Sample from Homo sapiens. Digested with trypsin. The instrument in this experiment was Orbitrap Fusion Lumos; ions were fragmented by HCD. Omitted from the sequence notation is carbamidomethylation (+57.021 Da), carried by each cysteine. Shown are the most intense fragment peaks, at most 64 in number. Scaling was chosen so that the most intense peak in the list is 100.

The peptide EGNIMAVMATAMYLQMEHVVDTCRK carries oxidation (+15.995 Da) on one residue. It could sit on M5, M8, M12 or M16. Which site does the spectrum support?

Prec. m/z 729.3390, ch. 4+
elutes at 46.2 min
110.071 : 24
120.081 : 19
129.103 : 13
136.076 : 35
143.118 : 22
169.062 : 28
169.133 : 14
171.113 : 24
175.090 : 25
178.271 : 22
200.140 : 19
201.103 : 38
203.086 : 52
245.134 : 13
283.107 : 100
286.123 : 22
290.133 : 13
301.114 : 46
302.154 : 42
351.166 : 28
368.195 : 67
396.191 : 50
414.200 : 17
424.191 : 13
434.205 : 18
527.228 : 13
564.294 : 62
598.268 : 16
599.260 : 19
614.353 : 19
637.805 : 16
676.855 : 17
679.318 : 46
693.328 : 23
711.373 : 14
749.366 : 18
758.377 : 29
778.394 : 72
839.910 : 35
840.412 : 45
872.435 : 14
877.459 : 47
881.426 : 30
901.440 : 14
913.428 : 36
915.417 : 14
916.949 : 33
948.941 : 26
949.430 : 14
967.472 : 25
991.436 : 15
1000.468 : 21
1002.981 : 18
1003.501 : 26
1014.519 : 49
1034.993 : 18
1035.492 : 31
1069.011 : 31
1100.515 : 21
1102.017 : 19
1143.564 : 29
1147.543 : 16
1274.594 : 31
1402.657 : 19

The assignment to M12 agrees with y14++ at 913.428, y15++ at 948.941 and y17++ at 1034.993, while the assignment to M8 does not. With the modification on M12 there is a fit to y12++ at 758.377, y13++ at 839.910 and y10+ at 1274.594; with it on M16 there is not. Putting the modification on M12 matches y14++ at 913.428, y15++ at 948.941 and y18++ at 1100.515; putting it on M5 does not. M12 is the site: EGNIMAVMATAM(ox)YLQMEHVVDTCRK.

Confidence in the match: secure, 99%
Peak assignments: 110.07 [Imm-H], 129.10 [y1-H2O+], 136.08 [Imm-Y], 143.12 [internal AV-CO], 169.06 [b2-H2O+], 171.11 [internal AV], 175.09 [internal MA-CO], 203.09 [internal MA], 245.13 [internal IM], 283.11 [b3-H2O+], 301.11 [b3+], 302.15 [internal MAV], 396.19 [b4-H2O+], 414.20 [b4+], 424.19 [internal M(ox)YL], 527.23 [b5-H2O+], 564.29 [y4+], 598.27 [b6-H2O+], 599.26 [b6-NH3+], 637.81 [y10++], 679.32 [y5+], 693.33 [y11-NH3++], 749.37 [y12-H2O++], 758.38 [y12++], 778.39 [y6+], 839.91 [y13++], 840.41 [y13++ M+1], 877.46 [y7+], 881.43 [y14-CH4SO++], 913.43 [y14++], 916.95 [y15-CH4SO++], 948.94 [y15++], 1000.47 [b10-H2O+], 1014.52 [y8+], 1034.99 [y17++], 1035.49 [y17++ M+1], 1100.52 [y18++], 1143.56 [y9+], 1274.59 [y10+], 1402.66 [y11+]